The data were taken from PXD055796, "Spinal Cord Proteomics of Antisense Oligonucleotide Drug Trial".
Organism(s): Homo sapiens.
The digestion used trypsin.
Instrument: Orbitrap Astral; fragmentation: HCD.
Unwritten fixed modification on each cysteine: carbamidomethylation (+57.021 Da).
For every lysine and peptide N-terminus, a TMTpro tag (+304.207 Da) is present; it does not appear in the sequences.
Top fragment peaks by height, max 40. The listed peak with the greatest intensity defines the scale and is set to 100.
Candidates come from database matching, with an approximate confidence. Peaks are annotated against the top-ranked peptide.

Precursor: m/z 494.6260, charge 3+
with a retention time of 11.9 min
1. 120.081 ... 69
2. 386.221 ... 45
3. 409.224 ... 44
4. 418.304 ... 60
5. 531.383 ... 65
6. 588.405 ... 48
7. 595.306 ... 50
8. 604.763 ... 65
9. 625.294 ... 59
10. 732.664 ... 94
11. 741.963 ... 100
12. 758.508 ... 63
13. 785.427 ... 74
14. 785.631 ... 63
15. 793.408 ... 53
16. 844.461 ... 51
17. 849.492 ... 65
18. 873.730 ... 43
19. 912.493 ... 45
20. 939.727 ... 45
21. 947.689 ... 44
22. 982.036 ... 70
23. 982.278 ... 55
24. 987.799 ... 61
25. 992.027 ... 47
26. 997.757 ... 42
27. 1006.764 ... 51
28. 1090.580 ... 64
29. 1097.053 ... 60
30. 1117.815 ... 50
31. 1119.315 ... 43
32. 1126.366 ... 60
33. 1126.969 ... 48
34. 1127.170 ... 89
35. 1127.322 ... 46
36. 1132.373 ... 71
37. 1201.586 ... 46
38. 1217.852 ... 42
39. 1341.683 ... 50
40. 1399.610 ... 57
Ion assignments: y3 +FSR (409.224), y5 +TD (625.294), b1 +L (418.304), b2 +L (531.383), b3 +G (588.405), b5 +LG (758.508), imm(F) (120.081)
Match: LLGLGVTDFSR
Chance of being right: 0.99
Alternative assignments: none found
Chemical formula: C61[13C]7H113N15[15N]2O19 | Monoisotopic mass: 1480.8574 Da | Precursor error: -0.8 ppm | Bonds covered: 6 of 10 | Source protein: Myosin-14 (MYH14, Q7Z406) | Position in protein: 403-413 | Measured neutral mass: 1480.856 Da | Residues whose order the peaks leave open: L4-G5, T7-D8, F9-R11